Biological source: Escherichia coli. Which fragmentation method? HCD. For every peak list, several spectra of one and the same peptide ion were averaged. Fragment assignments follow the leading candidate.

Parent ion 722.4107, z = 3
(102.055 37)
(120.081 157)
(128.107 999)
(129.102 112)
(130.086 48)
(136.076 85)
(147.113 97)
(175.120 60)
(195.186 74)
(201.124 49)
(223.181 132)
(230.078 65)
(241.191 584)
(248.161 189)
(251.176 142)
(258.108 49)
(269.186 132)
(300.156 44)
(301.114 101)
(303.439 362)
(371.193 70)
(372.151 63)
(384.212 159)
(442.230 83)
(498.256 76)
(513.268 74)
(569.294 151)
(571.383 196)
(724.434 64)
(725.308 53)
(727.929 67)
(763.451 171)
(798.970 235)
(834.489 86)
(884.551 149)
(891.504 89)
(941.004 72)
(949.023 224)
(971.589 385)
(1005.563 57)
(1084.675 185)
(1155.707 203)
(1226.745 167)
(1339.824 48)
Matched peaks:
- a1, 128.107
- y1-H2O, 129.102
- y1-NH3, 130.086
- y1, 147.113
- int. IS, 201.124
- int. DN, 230.078
- a2, 241.191
- y2, 248.161
- b2-H2O, 251.176
- int. AAD, 258.108
- b2, 269.186
- int. ADL, 300.156
- int. DNA, 301.114
- int. AADL, 371.193
- int. DNAA, 372.151
- b3, 384.212
- b4, 498.256
- b5, 569.294
- y5, 571.383
- y14²⁺, 727.929
- y15²⁺, 763.451
- y16²⁺, 798.970
- y17²⁺, 834.489
- y8, 884.551
- y18²⁺, 891.504
- y19²⁺, 949.023
- y9, 971.589
- y20²⁺, 1005.563
- y10, 1084.675
- y11, 1155.707
- y12, 1226.745
- y13, 1339.824
Ranked matches:
1. (ac)-LLDNAAADLAAISGQKPLITK, 0.99
Modifications: acetylation on the N-terminus
Calculated monoisotopic mass: 2164.2103 Da
Explained intensity: 81%
Taxon: Escherichia coli
Order not fixed by the main ion series: G14-K16, P17-I19